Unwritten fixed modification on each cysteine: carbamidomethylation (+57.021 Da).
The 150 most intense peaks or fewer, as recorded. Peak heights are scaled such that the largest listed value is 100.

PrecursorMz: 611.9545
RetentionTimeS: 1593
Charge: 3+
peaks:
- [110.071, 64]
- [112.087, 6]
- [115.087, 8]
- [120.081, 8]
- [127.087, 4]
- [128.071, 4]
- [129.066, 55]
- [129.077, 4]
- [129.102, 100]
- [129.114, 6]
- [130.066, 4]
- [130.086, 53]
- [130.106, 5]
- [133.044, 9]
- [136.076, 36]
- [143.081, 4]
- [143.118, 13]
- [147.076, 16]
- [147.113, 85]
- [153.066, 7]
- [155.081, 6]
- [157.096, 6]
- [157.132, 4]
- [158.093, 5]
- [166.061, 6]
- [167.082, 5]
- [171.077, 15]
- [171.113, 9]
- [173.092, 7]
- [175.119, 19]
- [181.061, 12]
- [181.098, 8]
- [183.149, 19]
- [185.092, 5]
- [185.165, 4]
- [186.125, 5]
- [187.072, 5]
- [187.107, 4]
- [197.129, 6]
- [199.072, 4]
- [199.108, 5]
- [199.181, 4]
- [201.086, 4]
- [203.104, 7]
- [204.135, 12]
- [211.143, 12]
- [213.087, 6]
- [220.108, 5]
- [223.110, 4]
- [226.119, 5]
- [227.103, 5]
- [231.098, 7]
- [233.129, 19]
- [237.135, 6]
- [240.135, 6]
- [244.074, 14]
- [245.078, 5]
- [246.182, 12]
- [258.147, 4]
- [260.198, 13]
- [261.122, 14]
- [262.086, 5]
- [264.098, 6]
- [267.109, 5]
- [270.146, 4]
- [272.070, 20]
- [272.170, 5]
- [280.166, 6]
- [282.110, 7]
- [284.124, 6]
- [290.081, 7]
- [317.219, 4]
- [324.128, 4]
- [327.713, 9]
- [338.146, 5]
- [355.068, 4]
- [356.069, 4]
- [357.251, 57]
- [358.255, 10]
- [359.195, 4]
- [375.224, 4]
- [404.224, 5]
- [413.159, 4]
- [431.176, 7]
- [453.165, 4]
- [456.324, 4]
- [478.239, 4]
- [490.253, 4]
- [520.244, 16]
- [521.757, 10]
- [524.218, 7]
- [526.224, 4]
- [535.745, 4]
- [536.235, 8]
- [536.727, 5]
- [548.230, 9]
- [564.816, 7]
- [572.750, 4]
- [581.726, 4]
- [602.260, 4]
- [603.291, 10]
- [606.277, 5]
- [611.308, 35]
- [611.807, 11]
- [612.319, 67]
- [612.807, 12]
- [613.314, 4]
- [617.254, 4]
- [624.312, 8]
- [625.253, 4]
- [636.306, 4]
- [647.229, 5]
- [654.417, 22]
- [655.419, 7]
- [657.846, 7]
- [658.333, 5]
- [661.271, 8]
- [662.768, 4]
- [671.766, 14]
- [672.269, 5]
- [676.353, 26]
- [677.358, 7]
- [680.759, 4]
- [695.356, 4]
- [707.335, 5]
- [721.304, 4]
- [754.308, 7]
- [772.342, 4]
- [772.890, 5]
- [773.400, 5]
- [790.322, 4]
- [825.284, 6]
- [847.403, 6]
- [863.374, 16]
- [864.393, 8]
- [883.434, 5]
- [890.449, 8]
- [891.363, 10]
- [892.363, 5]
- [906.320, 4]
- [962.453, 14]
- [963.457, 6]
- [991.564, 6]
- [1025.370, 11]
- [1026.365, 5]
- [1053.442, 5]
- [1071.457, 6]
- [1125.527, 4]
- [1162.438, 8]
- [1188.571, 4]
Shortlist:
1) ECTEGEHAEHPTVPLK [0.99]
Chemical formula: C77H120N22O28S
Mass error: +2.9 ppm
Explained intensity: 34%
Cleavages seen: 9 of 15
Source protein: Tripartite motif-containing protein 2 (TRIM2, A0A5F9DNX0)
Protein positions: 190-205
Species: Oryctolagus cuniculus
Precursor neutral mass: 1832.842 Da
What each peak is:
129.102 → y1-H2O
147.113 → y1
110.071 → imm. H
357.251 → y3
130.086 → y1-NH3
654.417 → y6
272.070 → b2-H2O
260.198 → y2
1025.370 → b9-H2O
358.255 → y3+i
133.044 → imm. C(cam)
327.713 → y6^2
657.846 → y12^2
655.419 → y6+i
290.081 → b2
564.816 → y10^2
991.564 → y9
825.284 → b7-H2O
1026.365 → b9-H2O+i
262.086 → a2
338.146 → int. EHA
772.890 → y14^2
606.277 → parent-NH3^3
680.759 → b12-H2O^2
456.324 → y4
324.128 → int. GEH

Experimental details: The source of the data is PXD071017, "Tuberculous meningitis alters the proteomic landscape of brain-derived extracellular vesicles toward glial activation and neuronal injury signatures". Sample organism: Oryctolagus cuniculus. The sample: material: brain-derived extracellular vesicles. Digestion enzyme: trypsin. These spectra were measured on Orbitrap Exploris 240.